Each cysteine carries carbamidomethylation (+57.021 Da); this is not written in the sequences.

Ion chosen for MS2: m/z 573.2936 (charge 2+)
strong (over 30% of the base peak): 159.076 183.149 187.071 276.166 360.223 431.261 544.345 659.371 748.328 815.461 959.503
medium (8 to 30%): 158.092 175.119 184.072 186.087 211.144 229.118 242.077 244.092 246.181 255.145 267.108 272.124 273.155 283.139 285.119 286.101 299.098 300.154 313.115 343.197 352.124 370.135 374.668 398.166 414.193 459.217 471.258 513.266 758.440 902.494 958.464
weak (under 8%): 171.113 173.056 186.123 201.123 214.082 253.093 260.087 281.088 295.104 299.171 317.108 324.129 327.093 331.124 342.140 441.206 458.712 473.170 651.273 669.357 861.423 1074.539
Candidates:
1. ADGSGVDLANVK | 99%
Formula: C47H80N14O19
Calculated mass: 1144.5724 Da
Intensity explained: 53%
Cleavages seen: 10 of 11
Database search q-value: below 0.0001
Peaks accounted for:
- 659.371: y6
- 815.461: y8
- 187.071: b2
- 431.261: y4
- 544.345: y5
- 159.076: a2
- 360.223: y3
- 244.092: b3
- 758.440: y7
- 246.181: y2
- 902.494: y9
- 229.118: int. DL
- 343.197: y3-NH3
- 313.115: b4-H2O
- 242.077: int. DGS-H2O
- 370.135: b5-H2O
- 300.154: int. DLA
- 272.124: int. GVD
- 471.258: y10-H2O^2+
- 201.123: int. DL-CO
- 173.056: int. DG
- 299.171: int. LAN
- 260.087: int. DGS
- 1074.539: y11
- 331.124: b4
- 317.108: int. DGSG
Likely also present: NAPLPMEDTR, 2+, precursor 572.28. Ions: y1 175.119, b2 186.087, y2 276.166, b3 283.139, y5 651.273, y6 748.328, y8 958.464

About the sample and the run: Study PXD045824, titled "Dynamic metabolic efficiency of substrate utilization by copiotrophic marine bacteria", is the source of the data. The study covers Alteromonas macleodii and Ruegeria pomeroyi DSS-3. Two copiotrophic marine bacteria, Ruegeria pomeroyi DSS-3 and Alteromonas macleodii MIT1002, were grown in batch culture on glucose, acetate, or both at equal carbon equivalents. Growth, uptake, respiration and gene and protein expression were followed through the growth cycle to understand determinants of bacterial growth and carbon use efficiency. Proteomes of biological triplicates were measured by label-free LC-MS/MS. Experimental condition: strain: DSS-3; material: cells; medium: acetate. The sample was digested using trypsin. Instrument | Orbitrap Fusion.